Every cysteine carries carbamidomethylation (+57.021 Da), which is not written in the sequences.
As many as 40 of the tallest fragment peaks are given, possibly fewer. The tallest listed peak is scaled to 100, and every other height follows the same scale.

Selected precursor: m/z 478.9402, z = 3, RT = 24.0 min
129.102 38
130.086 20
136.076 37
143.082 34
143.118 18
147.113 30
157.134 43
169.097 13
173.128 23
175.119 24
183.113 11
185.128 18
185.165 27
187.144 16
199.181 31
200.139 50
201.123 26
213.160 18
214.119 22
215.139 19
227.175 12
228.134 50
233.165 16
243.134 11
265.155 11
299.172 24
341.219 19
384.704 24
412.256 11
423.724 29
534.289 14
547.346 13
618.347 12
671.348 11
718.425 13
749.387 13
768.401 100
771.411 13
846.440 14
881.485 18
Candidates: {"AAAINIIPHSTGAAK": "99%"}
PTMs: none
Elemental formula: C63H107N19O19
Error: -0.2 ppm
Neutral mass: 1433.799 Da
Matched peaks:
768.401  y8
200.139  y2-H2O
129.102  y1-H2O
143.082  b2
147.113  y1
201.123  y2-NH3
299.172  internal AIN
384.704  y8^2+
214.119  b3
130.086  y1-NH3
341.219  internal INI
881.485  y9
534.289  y6
671.348  y7
412.256  internal AINI

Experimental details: enzyme=trypsin. Spectra were recorded on Orbitrap Fusion using HCD fragmentation.